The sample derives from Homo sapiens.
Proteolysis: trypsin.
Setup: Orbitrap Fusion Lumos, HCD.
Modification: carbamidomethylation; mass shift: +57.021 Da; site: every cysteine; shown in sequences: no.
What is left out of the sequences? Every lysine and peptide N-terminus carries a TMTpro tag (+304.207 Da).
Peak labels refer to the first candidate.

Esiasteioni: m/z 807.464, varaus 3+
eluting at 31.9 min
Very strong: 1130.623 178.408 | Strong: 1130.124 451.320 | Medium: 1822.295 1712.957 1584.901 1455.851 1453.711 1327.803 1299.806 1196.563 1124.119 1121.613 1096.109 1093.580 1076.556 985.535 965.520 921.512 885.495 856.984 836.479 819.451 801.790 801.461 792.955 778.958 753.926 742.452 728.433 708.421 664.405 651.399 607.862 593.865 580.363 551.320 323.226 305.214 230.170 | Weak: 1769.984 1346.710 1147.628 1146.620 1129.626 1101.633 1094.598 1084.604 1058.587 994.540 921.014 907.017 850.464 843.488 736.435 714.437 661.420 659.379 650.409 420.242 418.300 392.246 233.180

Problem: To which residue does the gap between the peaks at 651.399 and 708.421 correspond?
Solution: Here the gap is 57.022, a match for glycine (G) with its residue mass of 57.021.

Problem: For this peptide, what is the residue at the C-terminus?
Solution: Lysine, K.

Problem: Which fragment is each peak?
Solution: 451.320 y1, 580.363 y2, 651.399 y3, 708.421 y4, 836.479 y5, 965.520 y6, 1093.580 y7, 392.246 b1, 1101.633 b8, 551.320 b8^2, 607.862 b9^2, 1327.803 b10, 664.405 b10^2, 1455.851 b11, 728.433 b11^2, 1584.901 b12, 792.955 b12^2, 1712.957 b13, 856.984 b13^2, 1769.984 b14, 885.495 b14^2, 921.014 b15^2, 985.535 b16^2, 819.451 y5-NH3, 1076.556 y7-NH3, 659.379 b4-NH3, 1084.604 b8-NH3, 1299.806 a10, 801.461 precursor-H2O^3, 801.790 precursor-NH3^3, 305.214 cleaved tag, 921.512 b15^2+i

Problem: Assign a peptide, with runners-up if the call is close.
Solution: SAGRPTINLLQEQGAEK - 0.99

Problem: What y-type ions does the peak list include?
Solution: y1, y2, y3, y4, y5, y6 and y7.

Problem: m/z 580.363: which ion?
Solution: The ion y2 gives the peak at m/z 580.363; it corresponds to the last 2 residues (EK), charge 1+.